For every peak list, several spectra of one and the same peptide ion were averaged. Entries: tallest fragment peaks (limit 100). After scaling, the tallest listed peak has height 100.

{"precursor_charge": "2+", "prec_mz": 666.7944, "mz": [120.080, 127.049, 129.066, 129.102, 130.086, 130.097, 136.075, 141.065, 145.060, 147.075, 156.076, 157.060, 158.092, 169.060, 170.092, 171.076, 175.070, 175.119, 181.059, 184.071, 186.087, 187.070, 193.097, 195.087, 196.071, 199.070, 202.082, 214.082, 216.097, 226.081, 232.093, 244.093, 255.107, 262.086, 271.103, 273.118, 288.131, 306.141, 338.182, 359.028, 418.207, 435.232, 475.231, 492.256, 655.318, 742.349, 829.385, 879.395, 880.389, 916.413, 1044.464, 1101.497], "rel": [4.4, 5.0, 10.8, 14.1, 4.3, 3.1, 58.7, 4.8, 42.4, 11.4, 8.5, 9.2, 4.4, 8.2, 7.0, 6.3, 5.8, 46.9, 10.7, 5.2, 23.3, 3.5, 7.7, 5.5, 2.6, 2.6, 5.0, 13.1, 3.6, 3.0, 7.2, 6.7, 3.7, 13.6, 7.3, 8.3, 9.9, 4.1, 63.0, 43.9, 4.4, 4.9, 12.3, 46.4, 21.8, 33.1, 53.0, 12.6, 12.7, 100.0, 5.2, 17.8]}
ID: SGSGQSSSYGPYR [confident, 99%]
Modifications: none
Theoretical neutral mass: 1331.5742 Da
Protein: Hornerin (HRNR, Q86YZ3)
Protein positions: 1016-1028
Organism: Homo sapiens
Residues whose order the peaks leave open: S1-G2
Ion assignments:
m/z 127.05: b2-H2O+
m/z 136.08: imm Y
m/z 145.06: b2+
m/z 147.08: internal-SS-CO
m/z 157.06: internal-SS-H2O
m/z 158.09: y1-NH3+
m/z 175.07: internal-SS
m/z 175.12: y1+
m/z 184.07: internal-GSG-H2O
m/z 186.09: internal-GQ
m/z 202.08: internal-GSG
m/z 214.08: b3-H2O+
m/z 216.10: internal-QS
m/z 232.09: b3+
m/z 255.11: internal-SGQ-H2O
m/z 271.10: b4-H2O+
m/z 273.12: internal-SGQ
m/z 338.18: y2+
m/z 418.21: y3-NH3+
m/z 435.23: y3+
m/z 475.23: y4-NH3+
m/z 492.26: y4+
m/z 655.32: y5+
m/z 742.35: y6+
m/z 829.39: y7+
m/z 916.41: y8+
m/z 1044.46: y9+
m/z 1101.50: y10+

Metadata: The origin of the sample is Homo sapiens. The method of fragmentation was HCD.